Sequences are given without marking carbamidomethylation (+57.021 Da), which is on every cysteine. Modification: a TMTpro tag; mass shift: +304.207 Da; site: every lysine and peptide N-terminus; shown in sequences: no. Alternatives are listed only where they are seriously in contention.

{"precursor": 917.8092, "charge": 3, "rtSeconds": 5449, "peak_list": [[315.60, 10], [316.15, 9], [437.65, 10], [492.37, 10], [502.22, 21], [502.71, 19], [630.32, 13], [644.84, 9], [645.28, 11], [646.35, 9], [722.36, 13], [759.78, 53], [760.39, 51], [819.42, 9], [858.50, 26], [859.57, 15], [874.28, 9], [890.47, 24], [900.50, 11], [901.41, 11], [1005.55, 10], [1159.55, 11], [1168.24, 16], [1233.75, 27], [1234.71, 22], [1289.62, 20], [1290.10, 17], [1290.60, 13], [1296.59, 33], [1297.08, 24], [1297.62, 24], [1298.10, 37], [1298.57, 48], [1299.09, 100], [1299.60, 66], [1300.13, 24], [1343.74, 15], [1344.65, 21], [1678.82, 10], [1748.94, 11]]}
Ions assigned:
mz,ion
630.32,y5
315.60,y5^2
437.65,y7^2
502.22,y8^2
645.28,y11^2
759.78,y13^2
858.50,b5
1005.55,b6
1233.75,b8
1748.94,b13
1289.62,b20^2
874.28,y7 or y15^2
859.57,b5 13C
1234.71,b8 13C
Likeliest peptide: INNIVFLDTELGDEEDVAERR
Est. probability: 99%
Monoisotopic mass: 2750.4047 Da | Precursor error: +0.4 ppm | Intensity explained: 29% | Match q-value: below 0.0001 | Species: Streptomyces formicae | Observed mass: 2750.406 Da

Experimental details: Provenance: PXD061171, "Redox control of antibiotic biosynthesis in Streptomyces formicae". The sample was taken from Streptomyces formicae. Proteins were digested with trypsin. Instrument: Orbitrap Eclipse, CID. Fragment m/z values are accurate only to about 0.5.